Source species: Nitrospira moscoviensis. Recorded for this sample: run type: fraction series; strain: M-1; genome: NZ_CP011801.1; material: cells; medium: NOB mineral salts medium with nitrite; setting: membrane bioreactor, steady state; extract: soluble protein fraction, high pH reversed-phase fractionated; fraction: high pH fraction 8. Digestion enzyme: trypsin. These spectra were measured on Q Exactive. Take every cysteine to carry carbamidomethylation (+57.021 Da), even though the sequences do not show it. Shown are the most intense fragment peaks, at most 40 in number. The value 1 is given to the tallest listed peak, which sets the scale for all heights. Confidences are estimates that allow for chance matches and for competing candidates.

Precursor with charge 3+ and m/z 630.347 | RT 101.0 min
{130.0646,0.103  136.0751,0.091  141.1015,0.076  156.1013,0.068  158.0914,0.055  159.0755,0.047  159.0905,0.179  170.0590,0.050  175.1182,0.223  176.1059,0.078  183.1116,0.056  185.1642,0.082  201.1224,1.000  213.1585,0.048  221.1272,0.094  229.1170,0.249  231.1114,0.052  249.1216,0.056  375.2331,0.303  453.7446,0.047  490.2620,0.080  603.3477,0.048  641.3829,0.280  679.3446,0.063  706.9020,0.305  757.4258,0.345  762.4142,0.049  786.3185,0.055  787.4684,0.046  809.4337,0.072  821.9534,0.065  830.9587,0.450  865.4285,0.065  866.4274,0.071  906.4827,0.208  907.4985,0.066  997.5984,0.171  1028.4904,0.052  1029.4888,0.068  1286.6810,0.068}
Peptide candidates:
1. DIFTMGARPIALLDSLR (confidence 0.99)
Elemental formula: C84H141N23O24S
Theoretical neutral mass: 1888.0241 Da
Share of listed intensity explained: 70%
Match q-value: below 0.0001
Source protein: Phosphoribosylformylglycinamidine synthase subunit PurL (purL, A0A0K2G9U4)
Residues: 112-128
Organism: Nitrospira moscoviensis
Observed mass: 1888.019 Da
Order taken from the database: D1-I2, G6-R8, P9-I10, A11-L12, S15-L16
Assignments:
158.0914  y1-NH3
175.1182  y1
201.1224  a2
221.1272  FT-CO internal
229.1170  b2
231.1114  FT-H2O internal
249.1216  FT internal
375.2331  y3
490.2620  y4
603.3477  y5
641.3829  y12++
706.9020  y13++
757.4258  y14++
787.4684  y7
821.9534  y15-H2O++
830.9587  y15++
997.5984  y9
1286.6810  b12